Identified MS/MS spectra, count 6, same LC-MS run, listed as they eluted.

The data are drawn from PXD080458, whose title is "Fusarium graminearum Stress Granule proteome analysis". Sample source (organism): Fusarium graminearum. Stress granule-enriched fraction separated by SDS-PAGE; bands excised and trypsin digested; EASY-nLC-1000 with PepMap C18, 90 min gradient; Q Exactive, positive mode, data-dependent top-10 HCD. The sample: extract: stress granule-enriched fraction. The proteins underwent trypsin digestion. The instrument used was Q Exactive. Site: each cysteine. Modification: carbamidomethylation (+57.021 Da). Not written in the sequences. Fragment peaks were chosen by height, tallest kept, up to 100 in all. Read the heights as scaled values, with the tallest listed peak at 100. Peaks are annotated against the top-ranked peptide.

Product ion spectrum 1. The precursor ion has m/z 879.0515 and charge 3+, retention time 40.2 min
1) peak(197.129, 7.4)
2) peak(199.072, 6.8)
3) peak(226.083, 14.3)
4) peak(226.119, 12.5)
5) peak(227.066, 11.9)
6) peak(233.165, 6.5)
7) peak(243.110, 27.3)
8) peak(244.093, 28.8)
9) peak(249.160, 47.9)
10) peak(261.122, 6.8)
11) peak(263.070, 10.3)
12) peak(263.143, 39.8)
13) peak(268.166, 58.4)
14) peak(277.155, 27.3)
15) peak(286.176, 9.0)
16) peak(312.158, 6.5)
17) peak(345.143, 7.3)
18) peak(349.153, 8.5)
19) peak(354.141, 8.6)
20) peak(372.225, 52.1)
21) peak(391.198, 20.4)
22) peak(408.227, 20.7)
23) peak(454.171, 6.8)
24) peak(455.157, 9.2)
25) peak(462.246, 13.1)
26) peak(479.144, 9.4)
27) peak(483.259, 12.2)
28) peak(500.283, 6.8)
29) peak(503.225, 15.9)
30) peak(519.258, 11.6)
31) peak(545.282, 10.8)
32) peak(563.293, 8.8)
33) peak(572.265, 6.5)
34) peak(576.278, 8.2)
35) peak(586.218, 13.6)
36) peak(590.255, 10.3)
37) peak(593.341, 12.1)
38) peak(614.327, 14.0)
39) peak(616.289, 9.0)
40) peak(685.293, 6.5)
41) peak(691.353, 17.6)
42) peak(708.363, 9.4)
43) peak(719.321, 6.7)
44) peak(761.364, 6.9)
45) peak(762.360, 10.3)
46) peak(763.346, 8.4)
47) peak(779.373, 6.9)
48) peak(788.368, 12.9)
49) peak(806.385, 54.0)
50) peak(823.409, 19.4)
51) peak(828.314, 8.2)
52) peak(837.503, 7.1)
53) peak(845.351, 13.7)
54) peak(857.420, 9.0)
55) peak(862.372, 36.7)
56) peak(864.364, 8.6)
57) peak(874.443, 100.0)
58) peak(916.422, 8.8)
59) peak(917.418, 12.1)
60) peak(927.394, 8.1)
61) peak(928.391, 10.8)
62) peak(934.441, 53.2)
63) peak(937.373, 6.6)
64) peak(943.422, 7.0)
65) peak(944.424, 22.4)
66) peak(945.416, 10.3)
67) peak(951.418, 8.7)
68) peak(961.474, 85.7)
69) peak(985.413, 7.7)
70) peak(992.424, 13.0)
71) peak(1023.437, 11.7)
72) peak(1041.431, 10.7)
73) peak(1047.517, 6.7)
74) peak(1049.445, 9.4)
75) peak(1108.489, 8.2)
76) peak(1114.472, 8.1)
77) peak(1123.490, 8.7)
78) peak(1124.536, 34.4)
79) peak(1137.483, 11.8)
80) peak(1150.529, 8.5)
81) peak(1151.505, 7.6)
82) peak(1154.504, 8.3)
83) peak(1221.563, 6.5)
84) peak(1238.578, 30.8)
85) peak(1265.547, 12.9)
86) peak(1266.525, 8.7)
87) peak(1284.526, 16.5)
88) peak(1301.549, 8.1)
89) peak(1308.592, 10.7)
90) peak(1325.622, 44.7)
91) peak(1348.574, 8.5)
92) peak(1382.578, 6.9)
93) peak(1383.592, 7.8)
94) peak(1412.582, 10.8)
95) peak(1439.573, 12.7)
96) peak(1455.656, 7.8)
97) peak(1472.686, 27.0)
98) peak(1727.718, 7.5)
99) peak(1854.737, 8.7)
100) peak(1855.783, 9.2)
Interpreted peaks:
263.143,y2
277.155,b2
391.198,b3
519.258,b4
576.278,b5
862.372,b8
1439.573,b13
845.351,b8-NH3
943.422,b9-H2O
992.424,b19-H2O(2+)
1114.472,b21-NH3(2+)
249.160,a2
Possible sequences:
- YLNQGGNDVM[Oxidation]DTDPHGGLTQDQIM - 90%
Formula: C108H167N31O42S2
Organism: Gibberella zeae
Order not fixed by the main ion series: Y1-L2, G6-D8, V9-D13, P14-Q22, I23-M24

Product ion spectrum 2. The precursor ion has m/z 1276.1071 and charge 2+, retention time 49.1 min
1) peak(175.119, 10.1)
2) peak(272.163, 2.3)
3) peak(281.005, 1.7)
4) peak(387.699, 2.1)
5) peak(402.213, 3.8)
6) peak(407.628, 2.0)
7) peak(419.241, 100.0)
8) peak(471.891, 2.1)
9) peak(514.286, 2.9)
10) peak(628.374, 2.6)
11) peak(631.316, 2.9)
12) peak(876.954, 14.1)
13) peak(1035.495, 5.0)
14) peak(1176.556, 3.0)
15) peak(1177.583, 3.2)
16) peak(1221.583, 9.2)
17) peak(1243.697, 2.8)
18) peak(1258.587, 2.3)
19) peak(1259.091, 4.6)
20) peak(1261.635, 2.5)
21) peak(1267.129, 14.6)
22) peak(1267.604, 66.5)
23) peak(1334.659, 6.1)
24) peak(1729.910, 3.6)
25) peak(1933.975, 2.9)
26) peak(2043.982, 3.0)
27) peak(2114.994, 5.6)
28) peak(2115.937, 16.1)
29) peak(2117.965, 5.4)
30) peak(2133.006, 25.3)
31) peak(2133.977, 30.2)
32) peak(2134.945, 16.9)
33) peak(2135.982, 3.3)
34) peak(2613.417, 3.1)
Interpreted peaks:
175.119,y1
419.241,y3
631.316,y5
1221.583,y10
876.954,y14(2+)
1176.556,y20(2+)
2133.006,b19
402.213,y3-NH3
2114.994,b19-H2O
2115.937,b19-NH3
1267.604,prec-NH3(2+)
Possible sequences:
- QAPGENSDVYLRPCAVYPDPFR - 90%
Formula: C113H167N31O35S
Order not fixed by the main ion series: Q1-A2, P3-D8, V9-R12, P13-Y17, P18-D19, P20-F21

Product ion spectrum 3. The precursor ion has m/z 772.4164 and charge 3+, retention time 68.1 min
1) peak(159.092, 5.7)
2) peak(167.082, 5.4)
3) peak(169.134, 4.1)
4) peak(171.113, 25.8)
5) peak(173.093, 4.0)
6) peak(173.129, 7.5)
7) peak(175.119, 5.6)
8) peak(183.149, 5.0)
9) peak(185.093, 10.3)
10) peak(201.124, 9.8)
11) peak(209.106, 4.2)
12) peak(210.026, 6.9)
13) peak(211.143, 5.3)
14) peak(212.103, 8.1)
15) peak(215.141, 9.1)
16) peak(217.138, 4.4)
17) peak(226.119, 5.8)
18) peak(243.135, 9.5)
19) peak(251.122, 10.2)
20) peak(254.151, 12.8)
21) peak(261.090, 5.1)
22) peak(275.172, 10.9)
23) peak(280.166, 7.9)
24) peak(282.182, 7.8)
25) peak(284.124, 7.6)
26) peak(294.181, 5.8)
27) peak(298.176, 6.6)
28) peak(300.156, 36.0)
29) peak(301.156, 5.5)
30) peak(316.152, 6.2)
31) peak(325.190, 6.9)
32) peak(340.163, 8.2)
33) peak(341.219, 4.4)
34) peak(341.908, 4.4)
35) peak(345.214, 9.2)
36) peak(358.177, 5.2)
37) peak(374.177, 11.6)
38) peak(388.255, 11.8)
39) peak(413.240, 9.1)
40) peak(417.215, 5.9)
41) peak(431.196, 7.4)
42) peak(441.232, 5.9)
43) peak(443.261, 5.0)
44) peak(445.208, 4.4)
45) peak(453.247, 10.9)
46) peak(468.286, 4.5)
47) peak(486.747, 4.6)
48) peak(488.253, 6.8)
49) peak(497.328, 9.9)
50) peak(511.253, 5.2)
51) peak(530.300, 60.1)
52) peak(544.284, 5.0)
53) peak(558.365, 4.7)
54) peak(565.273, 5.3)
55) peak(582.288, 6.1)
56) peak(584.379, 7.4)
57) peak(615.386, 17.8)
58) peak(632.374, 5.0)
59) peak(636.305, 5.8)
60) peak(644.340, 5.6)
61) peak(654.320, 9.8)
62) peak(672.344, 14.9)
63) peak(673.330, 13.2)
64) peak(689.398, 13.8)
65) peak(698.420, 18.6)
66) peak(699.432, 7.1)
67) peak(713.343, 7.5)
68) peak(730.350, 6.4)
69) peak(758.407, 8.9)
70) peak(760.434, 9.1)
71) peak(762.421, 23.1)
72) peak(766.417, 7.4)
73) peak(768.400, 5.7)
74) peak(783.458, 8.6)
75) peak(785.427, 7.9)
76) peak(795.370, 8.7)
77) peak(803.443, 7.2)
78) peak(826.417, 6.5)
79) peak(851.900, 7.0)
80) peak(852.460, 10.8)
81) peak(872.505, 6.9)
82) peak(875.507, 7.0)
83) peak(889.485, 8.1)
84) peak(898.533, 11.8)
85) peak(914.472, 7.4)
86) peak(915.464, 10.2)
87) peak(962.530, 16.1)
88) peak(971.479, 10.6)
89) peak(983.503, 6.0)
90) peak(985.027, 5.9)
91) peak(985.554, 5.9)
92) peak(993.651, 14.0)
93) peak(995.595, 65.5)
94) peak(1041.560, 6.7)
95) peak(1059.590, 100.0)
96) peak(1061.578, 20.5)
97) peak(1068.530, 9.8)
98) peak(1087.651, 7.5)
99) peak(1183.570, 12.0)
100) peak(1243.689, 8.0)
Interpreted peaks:
275.172,y3
388.255,y4
558.365,y6
615.386,y7
762.421,y8
875.507,y9
962.530,y10
1059.590,y11
530.300,y11(2+)
171.113,b2
300.156,b3
413.240,b4
544.284,b5
673.330,b6
914.472,b9
971.479,b10
201.124,y2-NH3
698.420,y8-CH4SO
898.533,y10-CH4SO
995.595,y11-CH4SO
768.400,b7-H2O
766.417,prec-H2O(3+)
280.166,internal-LPS-H2O
282.182,internal-ALP
298.176,internal-LPS
341.219,internal-GGLL
374.177,internal-EIM
431.196,internal-MELG
Possible sequences:
- GLEIMELGAGTALPSIM[Oxidation]GGLLGAK - 99%
Formula: C101H175N25O32S2
Organism: Gibberella zeae
Order not fixed by the main ion series: G1-L2, L7-A9, T11-L13, G19-L20, G22-K24

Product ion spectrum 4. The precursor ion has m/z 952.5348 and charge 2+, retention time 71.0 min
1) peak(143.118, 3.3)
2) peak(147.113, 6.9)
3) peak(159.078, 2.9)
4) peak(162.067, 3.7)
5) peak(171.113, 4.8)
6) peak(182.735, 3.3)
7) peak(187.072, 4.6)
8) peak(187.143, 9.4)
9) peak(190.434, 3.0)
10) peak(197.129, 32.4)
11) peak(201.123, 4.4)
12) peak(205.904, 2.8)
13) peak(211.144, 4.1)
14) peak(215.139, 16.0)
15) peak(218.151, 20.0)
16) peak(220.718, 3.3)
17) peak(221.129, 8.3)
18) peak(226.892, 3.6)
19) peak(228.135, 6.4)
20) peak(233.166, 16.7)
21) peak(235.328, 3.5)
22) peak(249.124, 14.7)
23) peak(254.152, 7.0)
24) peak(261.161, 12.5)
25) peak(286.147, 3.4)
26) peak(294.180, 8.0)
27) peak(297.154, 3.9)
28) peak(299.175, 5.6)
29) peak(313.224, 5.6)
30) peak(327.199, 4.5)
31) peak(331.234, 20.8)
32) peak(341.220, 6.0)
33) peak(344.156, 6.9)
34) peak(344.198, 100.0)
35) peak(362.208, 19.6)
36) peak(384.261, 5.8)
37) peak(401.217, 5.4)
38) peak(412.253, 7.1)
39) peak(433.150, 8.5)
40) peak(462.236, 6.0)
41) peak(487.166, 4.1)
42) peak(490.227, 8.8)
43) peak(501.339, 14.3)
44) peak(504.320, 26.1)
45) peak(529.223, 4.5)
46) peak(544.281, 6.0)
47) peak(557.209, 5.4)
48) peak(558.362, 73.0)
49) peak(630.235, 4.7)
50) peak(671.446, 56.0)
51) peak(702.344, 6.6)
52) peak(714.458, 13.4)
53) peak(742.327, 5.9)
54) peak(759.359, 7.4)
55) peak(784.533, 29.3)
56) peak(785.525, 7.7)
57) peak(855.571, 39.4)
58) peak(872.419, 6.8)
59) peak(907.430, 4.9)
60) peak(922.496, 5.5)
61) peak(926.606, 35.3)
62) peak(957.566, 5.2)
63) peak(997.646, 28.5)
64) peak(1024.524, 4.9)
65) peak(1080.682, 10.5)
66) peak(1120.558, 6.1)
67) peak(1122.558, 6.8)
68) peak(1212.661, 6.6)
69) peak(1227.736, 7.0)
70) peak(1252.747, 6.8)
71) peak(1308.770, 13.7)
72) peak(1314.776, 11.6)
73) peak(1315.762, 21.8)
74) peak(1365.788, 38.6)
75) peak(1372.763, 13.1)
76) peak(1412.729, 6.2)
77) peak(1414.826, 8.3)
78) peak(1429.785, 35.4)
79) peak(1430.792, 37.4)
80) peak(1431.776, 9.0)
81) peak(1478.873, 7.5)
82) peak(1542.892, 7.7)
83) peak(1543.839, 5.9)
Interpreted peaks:
147.113,y1
218.151,y2
331.234,y3
501.339,y5
558.362,y6
671.446,y7
784.533,y8
855.571,y9
926.606,y10
997.646,y11
1372.763,y15
1429.785,y16
215.139,b2
362.208,b3
907.430,b9
1120.558,b12
201.123,y2-NH3
313.224,y3-H2O
1080.682,y12-CH4SO
1308.770,y15-CH4SO
1365.788,y16-CH4SO
1478.873,y17-CH4SO
197.129,b2-H2O
344.198,b3-H2O
187.143,a2
143.118,internal-LG-CO
171.113,internal-LG
221.129,internal-TF-CO
228.135,internal-LGG
233.166,internal-FL-CO
249.124,internal-TF
261.161,internal-FL
341.220,internal-IIGG
1430.792,y16 iso1
Possible sequences:
- ITFLGGGNM[Oxidation]AAAIIGGLLAK - 99%
Formula: C86H146N22O24S
Organism: Gibberella zeae
Order not fixed by the main ion series: I1-T2, G6-M9, G16-L17

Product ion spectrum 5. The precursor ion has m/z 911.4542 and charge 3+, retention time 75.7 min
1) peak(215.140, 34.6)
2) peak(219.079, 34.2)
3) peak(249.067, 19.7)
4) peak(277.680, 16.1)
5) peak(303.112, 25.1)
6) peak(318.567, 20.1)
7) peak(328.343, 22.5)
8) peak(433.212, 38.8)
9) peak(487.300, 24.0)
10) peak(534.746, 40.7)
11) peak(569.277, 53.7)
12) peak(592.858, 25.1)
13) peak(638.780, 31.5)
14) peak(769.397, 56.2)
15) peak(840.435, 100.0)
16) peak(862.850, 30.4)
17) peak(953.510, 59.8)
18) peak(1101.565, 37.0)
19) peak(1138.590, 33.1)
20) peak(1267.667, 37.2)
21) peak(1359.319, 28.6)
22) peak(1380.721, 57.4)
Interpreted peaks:
569.277,y5
769.397,y7
840.435,y8
953.510,y9
1138.590,y11
1380.721,y13
215.140,b2
433.212,b4
219.079,internal-AM[Oxidation]
303.112,internal-CAA
Possible sequences:
- TIAM[Oxidation]VCAAYAANVLENALASLGHEAR - 90%
Formula: C116H190N34O38S2
Organism: Gibberella zeae
Order not fixed by the main ion series: T1-I2, A3-M4, V5-V13, L14-E15, N16-A17, S20-L21, G22-R26

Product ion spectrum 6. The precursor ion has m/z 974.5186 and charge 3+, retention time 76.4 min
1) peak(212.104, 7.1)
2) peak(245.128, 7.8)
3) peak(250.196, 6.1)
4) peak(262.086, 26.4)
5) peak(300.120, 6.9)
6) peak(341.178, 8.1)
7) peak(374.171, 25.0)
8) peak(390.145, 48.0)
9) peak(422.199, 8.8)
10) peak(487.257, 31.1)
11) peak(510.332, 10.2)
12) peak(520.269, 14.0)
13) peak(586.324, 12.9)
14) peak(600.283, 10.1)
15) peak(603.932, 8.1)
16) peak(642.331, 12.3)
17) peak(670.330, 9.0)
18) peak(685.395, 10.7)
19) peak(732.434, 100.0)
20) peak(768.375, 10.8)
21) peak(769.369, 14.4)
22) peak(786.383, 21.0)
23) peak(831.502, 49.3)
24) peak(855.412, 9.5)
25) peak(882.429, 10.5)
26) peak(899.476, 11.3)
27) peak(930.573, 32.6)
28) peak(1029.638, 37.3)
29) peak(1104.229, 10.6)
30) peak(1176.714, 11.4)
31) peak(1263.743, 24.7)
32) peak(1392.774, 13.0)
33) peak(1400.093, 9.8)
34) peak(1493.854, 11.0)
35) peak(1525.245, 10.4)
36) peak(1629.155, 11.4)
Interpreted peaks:
732.434,y6
831.502,y7
930.573,y8
1029.638,y9
1176.714,y10
1263.743,y11
1392.774,y12
1493.854,y13
262.086,b2
390.145,b3
600.283,b5
786.383,b7
899.476,b8
768.375,b7-H2O
769.369,b7-NH3
882.429,b8-NH3
245.128,internal-PF
374.171,internal-PFE
487.257,internal-PFEL
510.332,internal-PLSVL
586.324,internal-PFELV
Possible sequences:
- M[Oxidation]NQPLSVLTGATAGATESFVVVPFELVK - 90%
Formula: C132H213N31O41S
Organism: Gibberella zeae
Order not fixed by the main ion series: M1-N2, P4-L5, S6-V7, T9-A15, P23-K28